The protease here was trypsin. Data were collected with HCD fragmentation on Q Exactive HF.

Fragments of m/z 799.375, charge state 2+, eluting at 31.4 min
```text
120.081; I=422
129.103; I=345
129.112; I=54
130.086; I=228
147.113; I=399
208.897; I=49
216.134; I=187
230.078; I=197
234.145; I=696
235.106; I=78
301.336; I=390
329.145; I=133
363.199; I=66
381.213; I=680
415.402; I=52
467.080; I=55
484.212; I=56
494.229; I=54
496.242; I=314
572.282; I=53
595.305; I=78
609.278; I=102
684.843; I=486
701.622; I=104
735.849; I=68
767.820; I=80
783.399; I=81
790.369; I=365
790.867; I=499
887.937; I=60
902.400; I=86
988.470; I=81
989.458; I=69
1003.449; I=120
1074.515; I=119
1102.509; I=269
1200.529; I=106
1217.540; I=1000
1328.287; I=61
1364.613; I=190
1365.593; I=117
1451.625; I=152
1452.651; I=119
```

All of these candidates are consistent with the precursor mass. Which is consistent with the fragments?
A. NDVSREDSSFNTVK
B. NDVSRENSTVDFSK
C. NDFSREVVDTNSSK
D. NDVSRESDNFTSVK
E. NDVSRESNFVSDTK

B (NDVSRENSTVDFSK).

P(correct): 0.99
Fragment annotation: 1217.540: b11+, 234.145: y2+, 381.213: y3+, 790.867: p-NH3++, 684.843: y12++, 120.081: imm(F), 147.113: y1+, 790.369: p-H2O++, 129.103: y1-H2O+, 496.242: y4+, 1102.509: b10+, 130.086: y1-NH3+, 230.078: b2+, 1364.613: b12+, 216.134: y2-H2O+, 1451.625: b13+, 329.145: b3+, 1003.449: b9+, 1074.515: a10+, 1200.529: b11-NH3+, 609.278: b11++, 902.400: b8+, 783.399: y7+, 595.305: y5+, 363.199: y3-H2O+, 572.282: b5+